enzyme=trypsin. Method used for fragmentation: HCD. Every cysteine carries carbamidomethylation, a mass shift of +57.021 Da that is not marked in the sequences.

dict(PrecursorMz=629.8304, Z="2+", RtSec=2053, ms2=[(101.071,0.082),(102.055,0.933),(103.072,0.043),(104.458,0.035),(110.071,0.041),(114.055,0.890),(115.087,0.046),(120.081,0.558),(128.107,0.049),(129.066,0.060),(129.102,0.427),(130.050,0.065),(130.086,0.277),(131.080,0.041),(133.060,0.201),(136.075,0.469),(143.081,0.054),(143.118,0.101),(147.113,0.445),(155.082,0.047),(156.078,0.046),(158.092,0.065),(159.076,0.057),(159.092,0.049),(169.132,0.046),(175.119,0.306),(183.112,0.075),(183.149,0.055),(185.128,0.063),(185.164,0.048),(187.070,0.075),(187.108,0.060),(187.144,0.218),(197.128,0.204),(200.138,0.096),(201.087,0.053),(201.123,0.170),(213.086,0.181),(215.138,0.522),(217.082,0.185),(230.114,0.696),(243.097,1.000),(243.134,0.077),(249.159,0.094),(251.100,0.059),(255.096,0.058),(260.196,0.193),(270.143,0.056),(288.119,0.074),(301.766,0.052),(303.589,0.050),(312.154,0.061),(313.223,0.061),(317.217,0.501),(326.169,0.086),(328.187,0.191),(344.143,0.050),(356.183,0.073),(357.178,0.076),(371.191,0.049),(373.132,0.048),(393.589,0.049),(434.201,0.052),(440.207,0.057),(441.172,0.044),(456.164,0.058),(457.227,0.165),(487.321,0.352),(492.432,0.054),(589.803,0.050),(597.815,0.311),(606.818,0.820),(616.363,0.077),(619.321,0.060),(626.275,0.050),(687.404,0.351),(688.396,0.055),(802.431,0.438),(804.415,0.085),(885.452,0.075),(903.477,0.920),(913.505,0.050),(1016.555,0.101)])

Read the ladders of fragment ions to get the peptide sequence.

From precursor m/z 629.8304 and charge 2+, the neutral mass comes to 1257.646 Da.

y fragments, read from the C-terminus, starting with one water and one proton (19.018):
y1 147.113: +128.095 = K
y2 260.196: +113.083 = L/I
y3 317.217: +57.021 = G
y5 487.321: +170.104 = possibly A + V, or G + L/I
y6 616.363: +129.042 = E
y7 687.404: +71.041 = A
y8 802.431: +115.027 = D
y9 903.477: +101.046 = T
y10 1016.555: +113.078 = L/I
Final y -> MH+: 242.10 = possibly N + Q

b ions read from the N-terminal end; the starting point is a proton (1.007):
b1 114.055: +113.048 = A with the terminal +42.01
b2 243.097: +129.042 = E
b3 356.183: +113.086 = L/I
b4 457.227: +101.044 = T

That gives (ac)-AELTDAE[gap 170.104]GLK; these steps do not settle the rest. L stands for leucine or isoleucine, which have the same mass.

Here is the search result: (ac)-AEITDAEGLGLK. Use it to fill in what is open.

170.104: GL, 170.106 by calculation
Calculated mass 1257.645 Da; observed 1257.646 Da.

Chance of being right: 99%
Peak identities: y1 = 147.113; y2 = 260.196; y3 = 317.217; y5 = 487.321; y6 = 616.363; y7 = 687.404; y8 = 802.431; y9 = 903.477; y10 = 1016.555; b1 = 114.055; b2 = 243.097; b3 = 356.183; b4 = 457.227; y1-H2O = 129.102; y1-NH3 = 130.086; a3 = 328.187; internal TDA = 288.119; internal EGLG = 357.178; internal AEGL = 371.191; internal DAEG = 373.132; imm(E) = 102.055